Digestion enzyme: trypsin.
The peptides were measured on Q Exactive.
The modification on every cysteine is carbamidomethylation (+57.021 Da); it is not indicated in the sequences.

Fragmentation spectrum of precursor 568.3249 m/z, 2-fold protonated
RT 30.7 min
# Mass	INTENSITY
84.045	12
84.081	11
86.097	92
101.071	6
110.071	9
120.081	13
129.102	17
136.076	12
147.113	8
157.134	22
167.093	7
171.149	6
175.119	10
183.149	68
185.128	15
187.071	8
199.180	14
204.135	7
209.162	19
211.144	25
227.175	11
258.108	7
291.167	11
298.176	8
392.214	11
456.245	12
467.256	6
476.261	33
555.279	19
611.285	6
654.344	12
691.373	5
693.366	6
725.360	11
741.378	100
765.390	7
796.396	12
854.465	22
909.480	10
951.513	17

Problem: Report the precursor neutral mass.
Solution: With 1.00728 as the proton mass, (m/z − 1.00728) × 2 = 1134.635 Da.

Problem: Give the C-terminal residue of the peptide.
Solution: K, that is, lysine.

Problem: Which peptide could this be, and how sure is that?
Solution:
  IAPISVYTSGK 0.99

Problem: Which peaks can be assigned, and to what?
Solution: 84.081 imm K-NH3 | 86.097 imm L/I | 129.102 y_1-H2O | 136.076 imm Y | 147.113 y_1 | 157.134 a_2 | 183.149 int(PI-CO) | 185.128 b_2 | 204.135 y_2 | 211.144 int(PI) | 291.167 y_3 | 298.176 int(PIS) | 392.214 y_4 | 467.256 y_9-H2O²⁺ | 476.261 y_9²⁺ | 555.279 y_5 | 654.344 y_6 | 741.378 y_7 | 854.465 y_8 | 951.513 y_9

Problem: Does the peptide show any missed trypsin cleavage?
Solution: The peptide contains none.

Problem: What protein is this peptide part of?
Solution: DNA helicase (TGGT1_243920, A0A125YSK7), residues 463 to 473.